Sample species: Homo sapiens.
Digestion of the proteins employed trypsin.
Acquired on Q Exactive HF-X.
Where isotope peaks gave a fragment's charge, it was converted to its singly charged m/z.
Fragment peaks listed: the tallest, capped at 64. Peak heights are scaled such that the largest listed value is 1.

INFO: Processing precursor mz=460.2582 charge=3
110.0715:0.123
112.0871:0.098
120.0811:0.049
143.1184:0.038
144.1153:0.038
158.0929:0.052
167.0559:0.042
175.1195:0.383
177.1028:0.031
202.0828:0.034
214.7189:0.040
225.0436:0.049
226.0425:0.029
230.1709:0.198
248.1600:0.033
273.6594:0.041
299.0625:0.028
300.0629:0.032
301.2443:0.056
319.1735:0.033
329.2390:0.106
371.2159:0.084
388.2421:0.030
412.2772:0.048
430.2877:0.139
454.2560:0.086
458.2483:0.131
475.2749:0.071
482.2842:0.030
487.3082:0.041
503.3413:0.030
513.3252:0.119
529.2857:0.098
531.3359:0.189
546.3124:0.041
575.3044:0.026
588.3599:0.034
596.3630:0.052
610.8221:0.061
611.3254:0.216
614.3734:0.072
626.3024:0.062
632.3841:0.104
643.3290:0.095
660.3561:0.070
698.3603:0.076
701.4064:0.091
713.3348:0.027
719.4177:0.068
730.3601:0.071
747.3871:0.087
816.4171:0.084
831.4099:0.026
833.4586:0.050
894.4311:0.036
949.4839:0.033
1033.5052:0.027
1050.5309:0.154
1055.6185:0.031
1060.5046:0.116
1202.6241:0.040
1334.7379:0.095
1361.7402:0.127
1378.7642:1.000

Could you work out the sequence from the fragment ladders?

A precursor at m/z 460.2582 with charge 3+ means a neutral mass of 1377.753 Da.

From the C-terminus, the y series, with water plus one proton (19.018) as its origin:
y1 175.1195: +156.1017 = R
y3 388.2421: +213.1226 = a mass that would fit G + R, or N + V
y4 475.2749: +87.0328 = S
y5 546.3124: +71.0375 = A
y6 660.3561: +114.0437 = N
y7 747.3871: +87.0310 = S
y9 949.4839: +202.0968 = a mass that would fit A + M, or T + T
y10 1050.5309: +101.0470 = T
Gap from the last y ion to MH+: 328.23 = V with the terminal +229.16

b ladder (N-terminus first), start = proton (1.007):
b1 329.2390: +328.2317 = V with the terminal +229.16
b2 430.2877: +101.0487 = T
b3 531.3359: +101.0482 = T
b4 632.3841: +101.0482 = T
b5 719.4177: +87.0336 = S
b6 833.4586: +114.0409 = N

Partial sequence: [+229.1629]-VTTTSNAS{213.1226}R.

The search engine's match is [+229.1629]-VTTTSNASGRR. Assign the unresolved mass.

GR weighs 213.123, for the gap of 213.1226.
The whole peptide comes to 1377.753 Da, against 1377.753 measured.

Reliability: confident
What each peak is:
Imm-R-NH3	112.0871
y_1-NH3	158.0929
y_1	175.1195
SN internal	202.0828
intact tag	230.1709
y_5++	273.6594
a_1	301.2443
b_1	329.2390
y_3-NH3	371.2159
y_3	388.2421
b_2-H2O	412.2772
b_2	430.2877
prec-H2O+++	454.2560
y_4-NH3	458.2483
y_4	475.2749
a_3	503.3413
b_3-H2O	513.3252
y_5-NH3	529.2857
b_3	531.3359
y_5	546.3124
b_4-H2O	614.3734
b_4	632.3841
y_6-NH3	643.3290
y_6	660.3561
b_5-H2O	701.4064
b_5	719.4177
y_7-NH3	730.3601
y_7	747.3871
y_8-NH3	831.4099
b_6	833.4586
y_9	949.4839
y_10-NH3	1033.5052
y_10	1050.5309
prec	1378.7642